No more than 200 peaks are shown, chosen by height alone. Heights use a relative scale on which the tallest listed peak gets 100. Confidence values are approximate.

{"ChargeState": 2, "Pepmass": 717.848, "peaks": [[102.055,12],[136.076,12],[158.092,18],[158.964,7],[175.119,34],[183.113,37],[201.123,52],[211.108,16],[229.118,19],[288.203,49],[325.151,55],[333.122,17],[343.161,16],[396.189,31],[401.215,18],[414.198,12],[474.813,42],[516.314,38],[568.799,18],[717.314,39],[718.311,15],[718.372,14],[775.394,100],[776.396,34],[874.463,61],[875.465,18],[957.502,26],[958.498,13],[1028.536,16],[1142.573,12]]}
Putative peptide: EVNAM[Oxidation]VGSDVELR
Match confidence: confident, 99%
Alternatives: n/a
Modified residues: oxidation on M5
Chemical formula: C58H99N17O23S
Explained intensity: 76%
Cleavages seen: 8 of 12
Stretches of unproven order: E1-V2, G7-D9, V10-E11
Identified fragments:
775.394  y7
874.463  y8
325.151  b3-18
201.123  a2
288.203  y2
516.314  y4
175.119  y1
776.396  y7 M+1
396.189  b4-18
957.502  y9-64
229.118  b2
158.092  y1-17
875.465  y8 M+1
333.122  internal-NAM[Oxidation]
1028.536  y10-64
211.108  b2-18
343.161  b3
958.498  y9-64 M+1
1142.573  y11-64
102.055  a1
414.198  b4

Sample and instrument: Organism: Rattus norvegicus. The study defines the protein composition of scent marks deposited by female rats and compares it with voided urine and clitoral gland extracts to identify the tissue origin of scent proteins. Samples come from Brown Norway and Wistar Han laboratory females and from wild-caught females, and were analysed by label-free quantitative proteomics. Conditions of this sample: method: nanoLC-MS/MS, data-dependent acquisition, label-free. Enzymatic digestion was performed using trypsin.